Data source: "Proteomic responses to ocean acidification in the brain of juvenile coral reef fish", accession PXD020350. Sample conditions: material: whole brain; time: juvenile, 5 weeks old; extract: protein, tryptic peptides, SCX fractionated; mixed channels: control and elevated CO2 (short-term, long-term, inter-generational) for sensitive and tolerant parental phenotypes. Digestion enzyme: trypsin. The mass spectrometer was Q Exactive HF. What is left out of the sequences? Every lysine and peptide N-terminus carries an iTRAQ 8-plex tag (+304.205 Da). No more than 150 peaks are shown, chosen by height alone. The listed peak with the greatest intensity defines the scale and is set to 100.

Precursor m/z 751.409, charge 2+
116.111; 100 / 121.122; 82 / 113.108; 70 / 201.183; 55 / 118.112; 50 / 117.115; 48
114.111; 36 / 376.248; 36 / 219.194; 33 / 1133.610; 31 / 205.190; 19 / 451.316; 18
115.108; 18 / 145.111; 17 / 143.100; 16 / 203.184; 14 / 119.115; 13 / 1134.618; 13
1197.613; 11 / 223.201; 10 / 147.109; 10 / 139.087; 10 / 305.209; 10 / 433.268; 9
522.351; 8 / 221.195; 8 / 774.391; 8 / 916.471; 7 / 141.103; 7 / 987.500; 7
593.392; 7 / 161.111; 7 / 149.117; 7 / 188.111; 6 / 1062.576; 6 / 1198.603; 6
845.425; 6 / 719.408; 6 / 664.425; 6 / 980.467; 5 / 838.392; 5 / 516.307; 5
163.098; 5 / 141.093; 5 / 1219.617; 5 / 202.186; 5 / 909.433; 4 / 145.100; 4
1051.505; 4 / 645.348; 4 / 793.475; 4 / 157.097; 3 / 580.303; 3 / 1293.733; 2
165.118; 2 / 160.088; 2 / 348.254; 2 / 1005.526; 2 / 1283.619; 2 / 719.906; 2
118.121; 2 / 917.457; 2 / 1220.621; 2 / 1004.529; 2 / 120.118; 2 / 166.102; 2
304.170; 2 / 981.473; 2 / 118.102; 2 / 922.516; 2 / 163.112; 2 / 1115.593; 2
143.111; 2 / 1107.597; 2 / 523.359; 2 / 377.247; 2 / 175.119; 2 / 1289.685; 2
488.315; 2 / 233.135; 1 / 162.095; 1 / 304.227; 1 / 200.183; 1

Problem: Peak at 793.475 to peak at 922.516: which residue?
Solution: Peak-to-peak difference 129.041; matches glutamate (E), residue mass 129.043.

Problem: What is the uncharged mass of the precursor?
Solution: 1500.803 Da, obtained as 2 × (m/z − 1.00728).

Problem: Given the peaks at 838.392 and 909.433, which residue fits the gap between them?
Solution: Spacing 71.041 -> alanine (A), residue mass 71.037.

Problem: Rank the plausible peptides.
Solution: AGM(ox)EEAAAK, 99%

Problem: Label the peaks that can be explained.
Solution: 113.108 = tag reporter; 114.111 = tag reporter; 115.108 = tag reporter; 116.111 = tag reporter; 117.115 = tag reporter; 118.102 = tag reporter; 118.112 = tag reporter; 118.121 = tag reporter; 119.115 = tag reporter; 120.118 = tag reporter; 121.122 = tag reporter; 348.254 = a1; 376.248 = b1; 433.268 = b2; 451.316 = y1; 516.307 = b3-64; 522.351 = y2; 523.359 = y2 13C; 580.303 = b3; 593.392 = y3; 645.348 = b4-64; 664.425 = y4; 719.408 = p-64^2; 719.906 = p-64^2 13C; 774.391 = b5-64; 793.475 = y5; 838.392 = b5; 845.425 = b6-64; 909.433 = b6; 916.471 = b7-64; 922.516 = y6; 980.467 = b7; 981.473 = b7 13C; 987.500 = b8-64; 1051.505 = b8; 1062.576 = y8-64

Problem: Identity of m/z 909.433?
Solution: The ion observed at m/z 909.433 is b6. It represents the first 6 residues (AGMEEA), charge 1+.

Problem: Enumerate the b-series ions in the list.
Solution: b1, b2, b3, b5, b6, b7 and b8.

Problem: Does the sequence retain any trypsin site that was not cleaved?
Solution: No, none.

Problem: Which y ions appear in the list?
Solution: y1, y2, y3, y4, y5 and y6.